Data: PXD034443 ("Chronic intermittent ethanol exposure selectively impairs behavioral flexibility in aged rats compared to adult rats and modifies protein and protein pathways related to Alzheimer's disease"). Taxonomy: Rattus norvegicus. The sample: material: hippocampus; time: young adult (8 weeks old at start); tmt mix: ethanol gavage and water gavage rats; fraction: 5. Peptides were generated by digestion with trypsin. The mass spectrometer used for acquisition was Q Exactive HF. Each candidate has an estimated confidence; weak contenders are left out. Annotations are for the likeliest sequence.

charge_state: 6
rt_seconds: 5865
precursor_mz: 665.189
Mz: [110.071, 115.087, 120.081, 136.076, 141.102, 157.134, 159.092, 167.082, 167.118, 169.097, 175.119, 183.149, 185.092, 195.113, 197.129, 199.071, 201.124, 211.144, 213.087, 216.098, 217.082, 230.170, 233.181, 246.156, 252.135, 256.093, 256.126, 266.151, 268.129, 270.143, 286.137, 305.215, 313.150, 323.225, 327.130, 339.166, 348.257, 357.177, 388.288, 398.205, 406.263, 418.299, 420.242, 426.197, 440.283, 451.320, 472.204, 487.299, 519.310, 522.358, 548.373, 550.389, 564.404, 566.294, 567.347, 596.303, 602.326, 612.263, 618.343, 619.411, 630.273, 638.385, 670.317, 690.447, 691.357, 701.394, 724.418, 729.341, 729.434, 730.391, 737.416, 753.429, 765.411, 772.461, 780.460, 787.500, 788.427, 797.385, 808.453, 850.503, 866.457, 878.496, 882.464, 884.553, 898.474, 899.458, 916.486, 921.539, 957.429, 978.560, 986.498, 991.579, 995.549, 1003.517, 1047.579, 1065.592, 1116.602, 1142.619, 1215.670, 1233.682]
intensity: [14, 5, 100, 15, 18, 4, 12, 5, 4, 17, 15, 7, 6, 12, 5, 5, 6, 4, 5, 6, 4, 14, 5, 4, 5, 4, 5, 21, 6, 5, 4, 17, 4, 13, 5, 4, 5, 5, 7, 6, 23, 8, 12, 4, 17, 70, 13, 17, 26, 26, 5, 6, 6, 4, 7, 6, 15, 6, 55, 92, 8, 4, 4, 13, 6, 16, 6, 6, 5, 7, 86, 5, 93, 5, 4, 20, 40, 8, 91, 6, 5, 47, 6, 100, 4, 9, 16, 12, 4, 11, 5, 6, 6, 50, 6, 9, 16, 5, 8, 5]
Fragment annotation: 451.320 (y1 +K[TMTpro]), 522.358 (y2 +A), 619.411 (y3 +P), 690.447 (y4 +A), 787.500 (y5 +P), 884.553 (y6 +P), 420.242 (b1 +[TMTpro]-D), 519.310 (b2 +V), 737.416 (b4 +FA), 808.453 (b5 +A), 921.539 (b6 +L), 978.560 (b7 +G), 1065.592 (b8 +S), 1233.682 (b10 +PA), 1047.579 (b8-H2O), 1215.670 (b10-H2O), 638.385 (a3), 780.460 (a5), 141.102 (PA-CO internal), 167.082 (SP-H2O internal), 167.118 (PP-CO internal), 169.097 (PA internal), 185.092 (SP internal), 195.113 (PP internal), 197.129 (VP internal), 199.071 (SE-H2O internal), 216.098 (GAS internal), 217.082 (SE internal), 252.135 (PAT-H2O internal), 266.151 (PAP internal), 270.143 (PAT internal), 313.150 (GSPA internal), 357.177 (APST internal), 398.205 (PATGA internal), 472.204 (PSTAD internal), 120.081 (imm. F), 305.215 (whole tag)
Peptide: [TMTpro]-DVFAALGSPAPATGASGQASELAPSTADSAVPPAPAK[TMTpro]
Estimated confidence: strong
Theoretical neutral mass: 3985.0930 Da | Share of listed intensity explained: 54% | Protein match: Neural cell adhesion molecule 1 (Ncam1, A0A8I6ACD2) | Measured neutral mass: 3985.090 Da | Order not fixed by the main ion series: F3-A4, P9-A10, P11-V31